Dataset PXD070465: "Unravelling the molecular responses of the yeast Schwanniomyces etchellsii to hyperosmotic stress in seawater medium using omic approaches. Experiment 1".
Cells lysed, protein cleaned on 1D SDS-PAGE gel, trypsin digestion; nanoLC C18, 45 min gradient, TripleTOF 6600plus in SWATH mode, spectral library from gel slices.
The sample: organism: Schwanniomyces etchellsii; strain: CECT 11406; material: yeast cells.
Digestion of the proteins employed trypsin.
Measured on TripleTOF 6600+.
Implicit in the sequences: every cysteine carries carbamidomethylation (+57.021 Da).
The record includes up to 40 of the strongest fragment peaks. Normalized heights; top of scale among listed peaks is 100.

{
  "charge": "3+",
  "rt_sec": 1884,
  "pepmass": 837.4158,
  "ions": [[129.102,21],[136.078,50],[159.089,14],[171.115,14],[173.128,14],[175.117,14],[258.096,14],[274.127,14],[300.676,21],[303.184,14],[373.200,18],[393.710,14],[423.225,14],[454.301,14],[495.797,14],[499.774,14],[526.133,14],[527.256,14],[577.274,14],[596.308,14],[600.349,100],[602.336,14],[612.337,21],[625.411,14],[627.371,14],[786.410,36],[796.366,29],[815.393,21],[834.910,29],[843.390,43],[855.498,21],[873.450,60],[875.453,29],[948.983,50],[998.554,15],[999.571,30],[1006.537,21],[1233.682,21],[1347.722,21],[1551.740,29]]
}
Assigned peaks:
  159.089 Imm-W
  171.115 b2
  175.117 y1
  300.676 y6^2
  393.710 y7^2
  600.349 y6
  786.410 y7
  843.390 b8
  873.450 y8
Sequences that fit:
1. VASPCTLNPPIDSDGLSWPSLGAR (highly likely, 90%)
PTMs: only the fixed ones
Calculated monoisotopic mass: 2509.2271 Da
Error: -0.6 ppm
Explained intensity: 33%
Bond coverage: 6 of 23
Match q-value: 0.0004
Observed mass: 2509.226 Da
Order not shown by the fragments: V1-A2, S3-N8, P9-L16, P19-A23